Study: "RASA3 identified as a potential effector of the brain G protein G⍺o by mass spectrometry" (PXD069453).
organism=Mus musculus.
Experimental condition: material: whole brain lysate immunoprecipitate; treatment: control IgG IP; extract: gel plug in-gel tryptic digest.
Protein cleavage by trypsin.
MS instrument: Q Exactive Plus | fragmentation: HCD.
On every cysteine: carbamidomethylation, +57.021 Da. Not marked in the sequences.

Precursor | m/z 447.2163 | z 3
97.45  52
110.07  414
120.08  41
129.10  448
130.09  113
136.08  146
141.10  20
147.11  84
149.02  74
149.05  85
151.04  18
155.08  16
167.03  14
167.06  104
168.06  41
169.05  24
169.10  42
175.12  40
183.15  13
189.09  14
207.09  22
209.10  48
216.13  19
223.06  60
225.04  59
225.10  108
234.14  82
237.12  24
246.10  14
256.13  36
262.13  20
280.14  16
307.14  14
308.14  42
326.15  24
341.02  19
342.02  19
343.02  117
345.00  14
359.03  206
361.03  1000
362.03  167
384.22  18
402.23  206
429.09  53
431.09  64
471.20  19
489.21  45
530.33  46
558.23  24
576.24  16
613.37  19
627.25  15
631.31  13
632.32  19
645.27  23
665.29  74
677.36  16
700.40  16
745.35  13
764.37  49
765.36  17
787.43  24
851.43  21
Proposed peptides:
- HSTYSSM(ox)KPASK (very high, 99%)
PTMs: oxidation on M7; Intensity explained: 43%; Bonds covered: 9 of 11; Protein: Cytospin-B (Specc1, Q5SXY1); Organism: Mus musculus; Order taken from the database: H1-S2, P9-A10
Ion assignments: 147.11 [y1], 234.14 [y2], 402.23 [y4], 530.33 [y5], 677.36 [y6], 851.43 [y8], 225.10 [b2], 326.15 [b3], 489.21 [b4], 576.24 [b5], 129.10 [y1-H2O], 130.09 [y1-NH3], 216.13 [y2-H2O], 384.22 [y4-H2O], 613.37 [y6-CH4SO], 700.40 [y7-CH4SO], 787.43 [y8-CH4SO], 207.09 [b2-H2O], 308.14 [b3-H2O], 471.20 [b4-H2O], 558.23 [b5-H2O], 645.27 [b6-H2O], 256.13 [internal PAS], 110.07 [imm H], 136.08 [imm Y]